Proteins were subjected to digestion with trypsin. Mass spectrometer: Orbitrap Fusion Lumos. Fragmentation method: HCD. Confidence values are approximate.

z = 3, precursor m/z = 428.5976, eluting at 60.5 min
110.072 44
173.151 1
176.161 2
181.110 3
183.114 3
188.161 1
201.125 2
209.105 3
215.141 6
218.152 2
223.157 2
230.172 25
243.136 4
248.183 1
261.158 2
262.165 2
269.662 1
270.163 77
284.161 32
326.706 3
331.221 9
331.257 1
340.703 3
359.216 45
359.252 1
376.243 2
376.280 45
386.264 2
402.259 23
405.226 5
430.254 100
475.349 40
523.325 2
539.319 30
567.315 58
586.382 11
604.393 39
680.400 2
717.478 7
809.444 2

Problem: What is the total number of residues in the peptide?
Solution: It contains 7 residues.

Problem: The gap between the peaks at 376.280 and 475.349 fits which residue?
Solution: The distance between the peaks is 99.069, which fits the residue mass of valine (V), 99.068.

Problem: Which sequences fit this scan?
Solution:
1. (tmt)-EAHIEVK(tmt) - 99%

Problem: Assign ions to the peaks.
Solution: imm. H at 110.072; internal-AH-CO at 181.110; internal-AH at 209.105; internal-IE-CO at 215.141; intact tag at 230.172; internal-IE at 243.136; b(3)++ at 284.161; a(1) at 331.221; b(4)++ at 340.703; b(1) at 359.216; y(1)-NH3 at 359.252; y(1) at 376.280; a(2) at 402.259; b(5)++ at 405.226; b(2) at 430.254; y(2) at 475.349; a(3) at 539.319; b(3) at 567.315; y(3)-H2O at 586.382; y(3) at 604.393; b(4) at 680.400; y(4) at 717.478; b(5) at 809.444

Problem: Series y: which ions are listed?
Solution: y1, y2, y3 and y4.

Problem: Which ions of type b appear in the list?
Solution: b1, b2, b3, b4 and b5.